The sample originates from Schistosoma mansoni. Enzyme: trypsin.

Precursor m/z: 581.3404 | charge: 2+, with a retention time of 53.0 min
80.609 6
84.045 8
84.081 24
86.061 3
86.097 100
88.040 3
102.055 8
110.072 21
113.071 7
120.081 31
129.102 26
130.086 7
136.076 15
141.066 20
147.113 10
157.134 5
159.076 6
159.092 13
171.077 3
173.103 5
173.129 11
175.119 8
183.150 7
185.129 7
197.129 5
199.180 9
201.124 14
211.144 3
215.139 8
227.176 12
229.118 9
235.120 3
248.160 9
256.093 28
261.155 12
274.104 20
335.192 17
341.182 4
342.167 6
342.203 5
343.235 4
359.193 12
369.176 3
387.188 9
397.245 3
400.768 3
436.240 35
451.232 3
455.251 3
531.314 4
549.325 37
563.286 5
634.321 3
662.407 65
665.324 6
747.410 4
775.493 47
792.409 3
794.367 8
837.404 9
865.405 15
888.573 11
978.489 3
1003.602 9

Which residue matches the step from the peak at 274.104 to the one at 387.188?
The difference is 113.084, which corresponds to leucine or isoleucine (L/I), residue mass 113.084.

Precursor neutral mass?
(m/z − 1.00728) × 2 = 1160.666 Da.

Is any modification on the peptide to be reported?
No modification to report.

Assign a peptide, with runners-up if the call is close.
GTDLLILTSTK
Confidence: very high

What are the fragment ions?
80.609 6 n/a
84.045 8 n/a
84.081 24 immonium K-NH3
86.061 3 n/a
86.097 100 immonium L/I
88.040 3 immonium D
102.055 8 n/a
110.072 21 n/a
113.071 7 n/a
120.081 31 n/a
129.102 26 y1-H2O
130.086 7 y1-NH3
136.076 15 n/a
141.066 20 b2-H2O
147.113 10 y1
157.134 5 n/a
159.076 6 b2
159.092 13 n/a
171.077 3 n/a
173.103 5 n/a
173.129 11 n/a
175.119 8 n/a
183.150 7 n/a
185.129 7 n/a
197.129 5 int LT-H2O
199.180 9 int LL-CO
201.124 14 int DL-CO
211.144 3 n/a
215.139 8 int LT
227.176 12 int LL
229.118 9 int DL
235.120 3 n/a
248.160 9 y2
256.093 28 b3-H2O
261.155 12 n/a
274.104 20 b3
335.192 17 y3
341.182 4 n/a
342.167 6 n/a
342.203 5 int DLL
343.235 4 n/a
359.193 12 a4
369.176 3 b4-H2O
387.188 9 b4
397.245 3 n/a
400.768 3 n/a
436.240 35 y4
451.232 3 n/a
455.251 3 n/a
531.314 4 y5-H2O
549.325 37 y5
563.286 5 n/a
634.321 3 n/a
662.407 65 y6
665.324 6 n/a
747.410 4 n/a
775.493 47 y7
792.409 3 n/a
794.367 8 n/a
837.404 9 n/a
865.405 15 n/a
888.573 11 y8
978.489 3 n/a
1003.602 9 y9
Further peaks fit a co-eluting peptide: LAIAEVDFER (2+), giving 175.119 y1 | 185.129 b2 | 451.232 y3 | 665.324 y5 | 794.367 y6 | 865.405 y7 | 978.489 y8